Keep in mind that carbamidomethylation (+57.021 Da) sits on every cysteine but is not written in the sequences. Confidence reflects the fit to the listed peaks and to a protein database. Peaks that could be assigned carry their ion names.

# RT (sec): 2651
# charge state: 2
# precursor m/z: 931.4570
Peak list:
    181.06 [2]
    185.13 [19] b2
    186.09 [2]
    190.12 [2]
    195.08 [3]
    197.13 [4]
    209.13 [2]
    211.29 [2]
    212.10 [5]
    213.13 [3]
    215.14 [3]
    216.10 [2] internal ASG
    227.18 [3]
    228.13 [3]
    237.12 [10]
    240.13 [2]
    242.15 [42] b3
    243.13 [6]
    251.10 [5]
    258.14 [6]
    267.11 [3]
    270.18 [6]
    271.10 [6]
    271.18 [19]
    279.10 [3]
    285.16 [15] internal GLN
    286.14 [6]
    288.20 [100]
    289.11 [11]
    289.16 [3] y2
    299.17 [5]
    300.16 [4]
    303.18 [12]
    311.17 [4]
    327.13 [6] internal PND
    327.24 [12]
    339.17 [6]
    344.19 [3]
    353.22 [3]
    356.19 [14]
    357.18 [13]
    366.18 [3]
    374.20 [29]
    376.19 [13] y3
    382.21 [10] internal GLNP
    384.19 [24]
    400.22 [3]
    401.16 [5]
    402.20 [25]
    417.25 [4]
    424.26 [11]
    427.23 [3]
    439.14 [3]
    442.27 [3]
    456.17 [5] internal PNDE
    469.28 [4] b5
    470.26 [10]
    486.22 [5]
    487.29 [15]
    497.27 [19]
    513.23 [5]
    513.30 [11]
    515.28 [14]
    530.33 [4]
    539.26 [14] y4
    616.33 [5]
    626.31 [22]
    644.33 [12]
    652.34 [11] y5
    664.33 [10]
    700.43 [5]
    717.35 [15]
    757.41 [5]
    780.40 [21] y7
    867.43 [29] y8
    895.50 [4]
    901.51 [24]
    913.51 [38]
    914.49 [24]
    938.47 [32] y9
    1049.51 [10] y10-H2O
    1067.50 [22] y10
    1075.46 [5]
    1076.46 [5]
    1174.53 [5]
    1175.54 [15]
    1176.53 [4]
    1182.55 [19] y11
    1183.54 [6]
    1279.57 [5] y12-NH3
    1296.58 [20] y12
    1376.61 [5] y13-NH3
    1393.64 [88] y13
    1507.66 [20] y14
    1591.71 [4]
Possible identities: {"AIGLNPNDEASGALYSNR": "confident"}
PTMs: none
Molecular formula: C78H124N24O29
Precursor mass error: +1.5 ppm
Explained intensity: 37%
Protein match: Stress-inducible protein STI1 homolog (LMXM_36_0070, E9ASC5)
Location: 27-44
Precursor neutral mass: 1860.899 Da

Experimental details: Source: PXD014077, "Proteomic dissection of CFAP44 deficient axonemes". Source organism: Leishmania mexicana MHOM/GT/2001/U1103. The protein sample was treated with trypsin for digestion. Acquisition: HCD on Q Exactive.